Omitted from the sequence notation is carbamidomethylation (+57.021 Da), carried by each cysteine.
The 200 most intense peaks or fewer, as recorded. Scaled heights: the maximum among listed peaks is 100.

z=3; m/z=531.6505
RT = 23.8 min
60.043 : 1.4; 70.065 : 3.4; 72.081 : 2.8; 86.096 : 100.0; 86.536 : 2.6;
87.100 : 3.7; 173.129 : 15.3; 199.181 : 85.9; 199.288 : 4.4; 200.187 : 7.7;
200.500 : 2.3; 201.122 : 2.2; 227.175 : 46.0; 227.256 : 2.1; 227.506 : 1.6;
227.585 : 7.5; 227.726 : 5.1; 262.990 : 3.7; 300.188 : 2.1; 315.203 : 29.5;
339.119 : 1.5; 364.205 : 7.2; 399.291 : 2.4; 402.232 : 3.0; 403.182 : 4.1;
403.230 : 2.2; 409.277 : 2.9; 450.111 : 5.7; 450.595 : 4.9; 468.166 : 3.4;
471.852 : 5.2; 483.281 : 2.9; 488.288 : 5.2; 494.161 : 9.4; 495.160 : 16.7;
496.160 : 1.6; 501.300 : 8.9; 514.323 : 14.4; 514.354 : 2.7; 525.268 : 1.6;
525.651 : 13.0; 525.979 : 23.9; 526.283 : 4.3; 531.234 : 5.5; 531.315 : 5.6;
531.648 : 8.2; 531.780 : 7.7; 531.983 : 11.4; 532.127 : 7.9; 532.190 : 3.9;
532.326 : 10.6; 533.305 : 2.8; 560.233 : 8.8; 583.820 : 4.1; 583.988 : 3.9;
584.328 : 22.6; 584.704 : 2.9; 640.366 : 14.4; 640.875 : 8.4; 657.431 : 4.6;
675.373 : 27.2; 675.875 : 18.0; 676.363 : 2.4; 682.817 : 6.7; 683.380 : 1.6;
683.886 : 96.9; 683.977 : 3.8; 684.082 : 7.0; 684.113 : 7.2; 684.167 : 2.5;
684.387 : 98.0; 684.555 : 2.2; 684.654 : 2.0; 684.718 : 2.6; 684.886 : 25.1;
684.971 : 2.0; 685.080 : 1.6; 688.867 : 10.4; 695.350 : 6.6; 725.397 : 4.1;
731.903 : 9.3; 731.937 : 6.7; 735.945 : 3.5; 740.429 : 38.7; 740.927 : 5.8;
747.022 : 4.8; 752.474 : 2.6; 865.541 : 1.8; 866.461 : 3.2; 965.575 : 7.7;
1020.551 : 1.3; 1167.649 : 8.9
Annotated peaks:
60.043	imm. S
70.065	imm. P
72.081	imm. V
86.096	imm. L/I
87.100	imm. L/I iso1
199.181	a2
201.122	y2-NH3
227.175	b2
300.188	int(LVS)
315.203	y3
402.232	y4
409.277	b4-H2O
501.300	y5
514.323	b5
525.651	p-H2O³⁺
525.979	p-NH3³⁺
531.648	p³⁺
531.983	p³⁺ iso1
583.820	y11²⁺
640.366	y12²⁺
675.373	y13-NH3²⁺
675.875	y13-NH3²⁺ iso1
683.886	y13²⁺
731.903	y14-NH3²⁺
740.429	y14²⁺
740.927	y14²⁺ iso1
965.575	y9
Candidate: LLSISNTLHLVSPAK (prob. 99%)
Modifications: none; Elemental formula: C72H125N19O21; Theoretical neutral mass: 1591.9297 Da; Cleavages seen: 9 of 14; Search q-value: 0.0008; Observed mass: 1591.930 Da; Order not fixed by the main ion series: T7-L10, P13-K15

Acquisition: Protein digestion was performed with trypsin. Fragmentation mode: CID.